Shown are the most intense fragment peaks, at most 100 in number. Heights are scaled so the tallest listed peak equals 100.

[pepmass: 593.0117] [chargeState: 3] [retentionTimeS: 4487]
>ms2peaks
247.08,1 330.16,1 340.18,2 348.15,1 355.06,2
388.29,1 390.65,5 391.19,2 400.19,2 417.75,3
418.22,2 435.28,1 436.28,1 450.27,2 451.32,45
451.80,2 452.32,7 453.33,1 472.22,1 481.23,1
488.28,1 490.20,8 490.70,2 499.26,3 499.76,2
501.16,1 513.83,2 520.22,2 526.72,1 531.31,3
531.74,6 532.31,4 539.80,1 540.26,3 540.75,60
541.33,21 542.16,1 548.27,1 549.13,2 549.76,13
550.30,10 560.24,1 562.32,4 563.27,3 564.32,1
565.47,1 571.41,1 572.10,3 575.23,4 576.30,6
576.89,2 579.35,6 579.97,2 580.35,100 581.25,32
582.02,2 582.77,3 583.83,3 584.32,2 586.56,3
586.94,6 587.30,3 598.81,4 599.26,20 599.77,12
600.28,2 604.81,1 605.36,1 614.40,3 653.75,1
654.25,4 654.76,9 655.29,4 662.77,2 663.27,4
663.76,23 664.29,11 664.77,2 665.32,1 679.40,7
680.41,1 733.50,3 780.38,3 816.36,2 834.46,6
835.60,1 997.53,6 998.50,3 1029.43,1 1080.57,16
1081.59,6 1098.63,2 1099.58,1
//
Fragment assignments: 451.32 y(1), 580.35 y(2), 679.40 y(3), 340.18 y(3)^2+, 780.38 y(4), 531.31 b(2), 733.50 b(4), 834.46 b(5), 417.75 b(5)^2+, 997.53 b(6), 499.26 b(6)^2+, 549.76 b(7)^2+, 599.26 b(8)^2+, 663.76 b(9)^2+, 562.32 y(2)-18, 1080.57 b(7)-18, 540.75 b(7)-18^2+, 654.76 b(9)-18^2+, 581.25 y(2) isotope, 680.41 y(3) isotope, 835.60 b(5) isotope, 998.50 b(6) isotope, 1081.59 b(7)-18 isotope
Suggested sequence: [+304.2071]-ILSDTYTVEK[+304.2071]
Confidence: 99%
Could also be: nothing close
Mods: a TMTpro tag on the N-terminus and a TMTpro tag on K10 | Chemical formula: C68[13C]14H135N13[15N]4O25 | Calculated mass: 1776.0166 Da | Bond coverage: 7 of 9 | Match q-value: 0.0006 | Species: Homo sapiens | Observed mass: 1776.013 Da

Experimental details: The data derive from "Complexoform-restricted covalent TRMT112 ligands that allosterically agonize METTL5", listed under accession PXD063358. The sample originates from Homo sapiens. Recorded for this sample: strain: Ramos; material: cells; extract: streptavidin enrichment of probe-labelled proteins (protein-directed ABPP); method: TMT multiplex, MS3, Orbitrap; multiplexed conditions: DMSO or competitors FWG-1A, FWG-1B, FWG-2A, FWG-2B (50 µM, 3 h) followed by alkyne probes FWG-3A, FWG-3B, FWG-4A, FWG-4B (10 µM, 1 h); fraction: 07. Digestion protease: trypsin. The fragments were produced by CID. Fragment masses are of low resolution, good to about 0.5 m/z.